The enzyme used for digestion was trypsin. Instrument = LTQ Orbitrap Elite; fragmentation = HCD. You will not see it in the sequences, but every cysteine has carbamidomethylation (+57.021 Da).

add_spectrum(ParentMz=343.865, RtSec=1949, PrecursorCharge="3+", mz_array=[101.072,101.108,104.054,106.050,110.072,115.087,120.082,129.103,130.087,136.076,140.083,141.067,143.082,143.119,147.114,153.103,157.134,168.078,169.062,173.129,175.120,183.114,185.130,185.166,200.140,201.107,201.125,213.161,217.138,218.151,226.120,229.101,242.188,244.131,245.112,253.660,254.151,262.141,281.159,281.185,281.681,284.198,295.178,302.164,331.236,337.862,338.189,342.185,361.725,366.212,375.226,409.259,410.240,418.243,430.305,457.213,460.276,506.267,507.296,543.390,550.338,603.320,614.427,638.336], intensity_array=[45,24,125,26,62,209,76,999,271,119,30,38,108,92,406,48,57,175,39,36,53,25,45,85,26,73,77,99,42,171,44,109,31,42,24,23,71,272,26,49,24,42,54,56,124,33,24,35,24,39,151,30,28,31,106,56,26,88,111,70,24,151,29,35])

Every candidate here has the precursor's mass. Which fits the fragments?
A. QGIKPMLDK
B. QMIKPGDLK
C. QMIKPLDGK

The peptide is QGIKPMLDK (A). Totals of matched b and y ions: 7 for A, 2 for B and 1 for C.

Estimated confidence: 0.99
Identified fragments: y1-H2O at 129.103; y1 at 147.114; y2 at 262.141; y1-NH3 at 130.087; b2-H2O at 168.078; y5 at 603.320; y3 at 375.226; imm. M at 104.054; b5-NH3 at 507.296; y4 at 506.267; b5-NH3^2 at 254.151; y5^2 at 302.164; int(PMLD) at 457.213; a1 at 101.072; y2-H2O at 244.131; y6^2 at 366.212; b2-NH3 at 169.062; int(PML) at 342.185; b6-NH3 at 638.336; prec-H2O^3 at 337.862; b4-H2O at 409.259; b4-NH3 at 410.240; b3-H2O at 281.159; prec-NH3^3 at 338.189; y2-NH3 at 245.112; imm. K at 101.108; b5-H2O^2 at 253.660
Looks chimeric with: AAIVIAK/2 at m/z 343.24, with b2 at 143.082; y2 at 218.151; y3 at 331.236; y4 at 430.305; y5 at 543.390; y6 at 614.427